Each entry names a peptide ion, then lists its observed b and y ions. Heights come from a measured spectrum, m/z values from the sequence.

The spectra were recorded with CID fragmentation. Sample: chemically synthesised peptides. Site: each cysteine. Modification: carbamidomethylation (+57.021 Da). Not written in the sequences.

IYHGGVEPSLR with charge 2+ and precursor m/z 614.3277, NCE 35
(175.119 2) [y1] (264.632 1) [b5 2+] (277.155 1) [b2] (288.203 1) [y2] (301.169 1) [y5 2+] (314.166 1) [b6 2+]
(375.235 1) [y3] (379.214 2) [y7 2+] (414.214 18) [b3] (427.214 1) [b8 2+] (470.730 1) [b9 2+] (471.235 4) [b4]
(472.288 20) [y4] (476.254 100) [y9 2+] (527.272 2) [b10 2+] (528.257 4) [b5] (557.786 16) [y10 2+] (601.330 11) [y5]
(627.325 5) [b6] (700.399 4) [y6] (756.367 12) [b7] (757.420 17) [y7] (814.442 50) [y8] (853.420 1) [b8]
(951.501 8) [y9] (1053.536 2) [b10] (1114.564 1) [y10]

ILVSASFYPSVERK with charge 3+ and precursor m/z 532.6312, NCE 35
(152.111 1) [y2 2+] (216.632 1) [y3 2+] (227.175 17) [b2] (266.166 1) [y4 2+] (303.214 1) [y2] (326.244 3) [b3]
(358.208 1) [y6 2+] (413.276 1) [b4] (432.257 1) [y3] (439.740 1) [y7 2+] (484.313 2) [b5] (513.274 3) [y8 2+]
(556.790 4) [y9 2+] (571.345 1) [b6] (592.309 4) [y10 2+] (618.357 1) [y5] (635.825 22) [y11 2+] (685.359 100) [y12 2+]
(715.410 1) [y6] (718.413 1) [b7] (725.390 1) [b13 2+] (741.901 13) [y13 2+] (878.473 1) [y7] (881.477 1) [b8]
(978.529 1) [b9] (1025.542 1) [y8] (1065.562 1) [b10] (1112.573 1) [y9] (1183.611 1) [y10] (1293.672 1) [b12]

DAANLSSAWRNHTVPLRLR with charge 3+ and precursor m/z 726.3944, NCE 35
(222.656 1) [y3 2+] (258.108 6) [b3] (279.198 1) [y4 2+] (288.203 4) [y2] (327.724 11) [y5 2+] (372.151 10) [b4]
(377.258 4) [y6 2+] (427.782 4) [y7 2+] (444.304 1) [y3] (485.235 14) [b5] (496.312 8) [y8 2+] (553.333 9) [y9 2+]
(557.388 4) [y4] (572.267 4) [b6] (631.384 16) [y10 2+] (654.441 87) [y5] (659.299 12) [b7] (662.313 20) [b12 2+]
(724.423 1) [y11 2+] (730.337 9) [b8] (753.509 41) [y6] (759.942 10) [y12 2+] (762.371 10) [b14 2+] (803.458 34) [y13 2+]
(810.898 5) [b15 2+] (846.974 100) [y14 2+] (854.557 21) [y7] (867.440 3) [b16 2+] (903.516 43) [y15 2+] (916.416 4) [b9]
(945.490 20) [b17 2+] (960.537 34) [y16 2+] (991.616 3) [y8] (996.056 11) [y17 2+] (1002.032 36) [b18 2+] (1031.574 2) [y18 2+]
(1072.517 7) [b10] (1105.659 2) [y9] (1186.560 7) [b11] (1261.760 1) [y10] (1323.619 2) [b12] (1424.667 1) [b13]
(1447.839 1) [y11] (1518.876 1) [y12] (1523.735 2) [b14] (1620.788 1) [b15] (1733.872 1) [b16] (1806.025 1) [y15]

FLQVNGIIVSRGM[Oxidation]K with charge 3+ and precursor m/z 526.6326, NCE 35
(176.088 1) [y3 2+] (254.139 1) [y4 2+] (261.160 8) [b2] (294.148 1) [y2] (297.655 1) [y5 2+] (347.189 1) [y6 2+]
(351.170 1) [y3] (389.218 4) [b3] (403.731 1) [y7 2+] (460.273 1) [y8 2+] (488.287 3) [b4] (488.784 3) [y9 2+]
(545.805 5) [y10 2+] (594.303 1) [y5] (595.340 25) [y11 2+] (602.330 1) [b5] (614.364 1) [b11 2+] (642.875 1) [b12 2+]
(659.351 100) [b6] (659.369 100) [y12 2+] (693.371 1) [y6] (715.911 7) [y13 2+] (716.392 7) [b13 2+] (772.435 1) [b7]
(806.455 1) [y7] (885.519 1) [b8] (919.539 1) [y8] (976.561 1) [y9] (984.588 1) [b9] (1090.604 1) [y10]
(1189.672 1) [y11] (1284.742 1) [b12]

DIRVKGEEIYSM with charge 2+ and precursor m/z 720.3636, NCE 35
(229.118 1) [b2] (237.090 4) [y2] (335.206 1) [b6 2+] (385.219 10) [b3] (400.154 8) [y3] (464.248 3) [b8 2+]
(484.288 9) [b4] (513.238 2) [y4] (520.790 9) [b9 2+] (528.258 2) [y9 2+] (602.322 34) [b10 2+] (606.308 5) [y10 2+]
(612.383 20) [b5] (642.280 5) [y5] (645.838 24) [b11 2+] (662.850 100) [y11 2+] (669.404 7) [b6] (771.323 2) [y6]
(798.447 15) [b7] (828.344 4) [y7] (927.489 15) [b8] (956.439 4) [y8] (1040.573 38) [b9] (1055.508 3) [y9]
(1203.637 8) [b10] (1211.609 1) [y10] (1290.669 1) [b11] (1324.693 1) [y11]

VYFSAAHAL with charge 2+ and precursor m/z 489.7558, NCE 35
(203.139 1) [y2] (263.139 42) [b2] (285.156 1) [y6 2+] (340.198 5) [y3] (358.690 6) [y7 2+] (388.690 1) [b7 2+]
(410.207 11) [b3] (411.235 15) [y4] (424.208 3) [b8 2+] (440.222 3) [y8 2+] (482.272 3) [y5] (497.239 2) [b4]
(568.277 6) [b5] (569.304 28) [y6] (639.314 2) [b6] (716.373 100) [y7] (776.373 2) [b7] (847.410 2) [b8]
(879.436 4) [y8]

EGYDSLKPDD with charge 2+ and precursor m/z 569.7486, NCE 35
(187.071 1) [b2] (249.072 3) [y2] (346.124 100) [y3] (350.135 2) [b3] (395.185 1) [y7 2+] (397.190 1) [b7 2+]
(445.716 1) [b8 2+] (465.162 4) [b4] (474.219 62) [y4] (476.717 3) [y8 2+] (503.230 8) [b9 2+] (505.227 1) [y9 2+]
(552.194 29) [b5] (587.304 19) [y5] (665.278 9) [b6] (674.336 20) [y6] (789.362 17) [y7] (793.373 23) [b7]
(890.425 1) [b8] (952.426 3) [y8] (1005.452 1) [b9] (1009.447 1) [y9]